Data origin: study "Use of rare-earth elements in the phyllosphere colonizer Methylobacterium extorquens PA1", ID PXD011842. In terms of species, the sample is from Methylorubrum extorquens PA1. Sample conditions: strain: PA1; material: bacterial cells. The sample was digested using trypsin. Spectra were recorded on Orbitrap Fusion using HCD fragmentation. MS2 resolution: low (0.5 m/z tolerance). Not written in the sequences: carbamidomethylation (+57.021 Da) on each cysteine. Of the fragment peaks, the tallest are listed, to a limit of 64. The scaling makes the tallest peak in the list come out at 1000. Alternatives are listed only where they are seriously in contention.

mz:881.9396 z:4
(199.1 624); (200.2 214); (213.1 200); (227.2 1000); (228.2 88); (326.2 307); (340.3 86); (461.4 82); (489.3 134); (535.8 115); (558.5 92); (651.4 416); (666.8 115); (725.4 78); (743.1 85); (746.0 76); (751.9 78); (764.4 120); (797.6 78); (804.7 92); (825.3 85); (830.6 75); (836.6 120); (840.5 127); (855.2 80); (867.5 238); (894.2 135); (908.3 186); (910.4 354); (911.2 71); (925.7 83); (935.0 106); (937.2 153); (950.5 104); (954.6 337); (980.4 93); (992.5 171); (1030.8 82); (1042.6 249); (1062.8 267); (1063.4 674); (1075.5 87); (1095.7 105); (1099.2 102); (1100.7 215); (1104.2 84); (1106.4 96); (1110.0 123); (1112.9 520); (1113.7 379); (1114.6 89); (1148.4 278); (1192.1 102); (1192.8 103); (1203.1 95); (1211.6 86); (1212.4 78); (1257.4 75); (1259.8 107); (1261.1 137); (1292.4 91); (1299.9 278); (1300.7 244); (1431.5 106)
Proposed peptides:
1) LLLPDLYVSESAPNGHPFAHAGGSGSWIGANYAR (high, 90%)
Molecular formula: C160H234N44O47
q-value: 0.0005
From protein: Formylmethanofuran dehydrogenase subunit A (Mext_1826, A0ABF7PFH0)
Protein positions: 70-103
Observed mass: 3523.729 Da
Fragment annotation: 651.4 -> y6, 326.2 -> y6++, 764.4 -> y7 +I, 950.5 -> y8 +W, 910.4 -> y18++, 1112.9 -> y22++, 1148.4 -> y23++ +A, 1299.9 -> y26++ +SES, 1062.8 -> y31+++, 227.2 -> b2 +LL, 340.3 -> b3 +L, 199.1 -> a2